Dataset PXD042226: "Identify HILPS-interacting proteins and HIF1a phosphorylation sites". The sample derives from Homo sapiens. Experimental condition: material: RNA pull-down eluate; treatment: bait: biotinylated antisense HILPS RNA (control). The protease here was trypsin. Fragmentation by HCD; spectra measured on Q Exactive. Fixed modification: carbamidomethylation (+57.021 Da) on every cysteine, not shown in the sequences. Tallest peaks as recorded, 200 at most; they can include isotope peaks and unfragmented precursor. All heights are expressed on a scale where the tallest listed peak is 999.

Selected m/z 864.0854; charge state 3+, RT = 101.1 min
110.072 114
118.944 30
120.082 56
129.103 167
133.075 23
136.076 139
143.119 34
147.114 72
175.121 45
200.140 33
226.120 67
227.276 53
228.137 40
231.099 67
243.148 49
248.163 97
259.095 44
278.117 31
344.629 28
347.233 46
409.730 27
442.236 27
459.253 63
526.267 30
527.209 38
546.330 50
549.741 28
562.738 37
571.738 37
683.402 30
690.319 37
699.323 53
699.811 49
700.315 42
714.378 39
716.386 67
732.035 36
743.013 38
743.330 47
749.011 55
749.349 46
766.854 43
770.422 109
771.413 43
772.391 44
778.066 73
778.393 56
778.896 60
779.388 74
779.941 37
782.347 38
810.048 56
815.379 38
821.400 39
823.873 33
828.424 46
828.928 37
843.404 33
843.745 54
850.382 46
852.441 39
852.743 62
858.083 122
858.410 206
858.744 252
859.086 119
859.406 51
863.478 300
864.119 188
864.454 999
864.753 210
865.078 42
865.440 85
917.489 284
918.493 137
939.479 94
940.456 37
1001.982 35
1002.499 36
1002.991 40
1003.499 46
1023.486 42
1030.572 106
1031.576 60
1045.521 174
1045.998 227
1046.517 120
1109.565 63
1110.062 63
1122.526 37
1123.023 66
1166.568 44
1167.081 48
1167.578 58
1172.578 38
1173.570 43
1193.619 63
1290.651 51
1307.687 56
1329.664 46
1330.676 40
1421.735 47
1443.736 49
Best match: EENKSDMNTVLNYIFSHAQVTK with a sodium ion in place of a proton (+21.982 Da); the site is not settled
Est. probability: 90%
Organism: Homo sapiens
Neutral mass: 2589.234 Da
Peak labels: [(110.072, "immonium H"), (120.082, "immonium F"), (129.103, "y1-H2O"), (136.076, "immonium Y"), (147.114, "y1"), (200.140, "int LN-CO"), (228.137, "int LN"), (231.099, "a2"), (243.148, "int NK"), (248.163, "y2"), (259.095, "b2"), (278.117, "int NY"), (347.233, "y3"), (459.253, "y8²⁺"), (527.209, "b9-H2O²⁺"), (546.330, "y5"), (683.402, "y6"), (770.422, "y7"), (858.083, "precursor-H2O³⁺"), (858.410, "precursor-H2O³⁺ 13C"), (858.744, "precursor-H2O³⁺ 13C2"), (917.489, "y8"), (918.493, "y8 13C"), (1001.982, "y17²⁺"), (1030.572, "y9"), (1031.576, "y9 13C"), (1045.521, "y18²⁺"), (1109.565, "y19²⁺"), (1110.062, "y19²⁺ 13C"), (1122.526, "b19²⁺"), (1123.023, "b19²⁺ 13C"), (1166.568, "y20²⁺"), (1193.619, "y10"), (1290.651, "y11-NH3"), (1307.687, "y11")]